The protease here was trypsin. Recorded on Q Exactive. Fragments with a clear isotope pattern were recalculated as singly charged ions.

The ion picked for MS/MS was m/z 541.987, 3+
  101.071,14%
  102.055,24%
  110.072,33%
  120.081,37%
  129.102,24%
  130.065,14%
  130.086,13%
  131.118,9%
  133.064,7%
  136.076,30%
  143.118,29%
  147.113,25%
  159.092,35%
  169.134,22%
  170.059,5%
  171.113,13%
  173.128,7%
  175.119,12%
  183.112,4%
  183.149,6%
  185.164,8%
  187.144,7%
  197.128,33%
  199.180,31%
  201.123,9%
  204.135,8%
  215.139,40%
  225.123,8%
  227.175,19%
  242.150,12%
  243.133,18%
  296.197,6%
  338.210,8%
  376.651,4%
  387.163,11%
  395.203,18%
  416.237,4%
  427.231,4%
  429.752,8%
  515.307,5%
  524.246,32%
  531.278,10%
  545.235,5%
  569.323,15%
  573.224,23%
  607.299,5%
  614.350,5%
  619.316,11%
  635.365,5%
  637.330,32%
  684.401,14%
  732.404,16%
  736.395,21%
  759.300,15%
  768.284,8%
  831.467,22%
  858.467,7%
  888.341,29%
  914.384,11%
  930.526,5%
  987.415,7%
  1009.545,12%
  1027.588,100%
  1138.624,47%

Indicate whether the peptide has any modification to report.
Negative.

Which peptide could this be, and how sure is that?
1) ELLLQPVVISRNDK (confidence 99%)

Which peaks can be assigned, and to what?
y1 at 147.113; y5 at 619.316; y6 at 732.404; y7 at 831.467; y7++ at 416.237; y9 at 1027.588; b2 at 243.133; y1-H2O at 129.102; y1-NH3 at 130.086; y10-NH3 at 1138.624; y10-H2O++ at 569.323; b2-H2O at 225.123; b3-H2O at 338.210; a1 at 102.055; a2 at 215.139; int(PVV) at 296.197; imm. Q at 101.071

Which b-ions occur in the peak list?
b2.

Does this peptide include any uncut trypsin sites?
Count: 1. Location: after R11.

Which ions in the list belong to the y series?
y1, y5, y6, y7 and y9.

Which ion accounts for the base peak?
m/z 1027.588 is assigned as y9, that is, the last 9 residues (PVVISRNDK), charge 1+.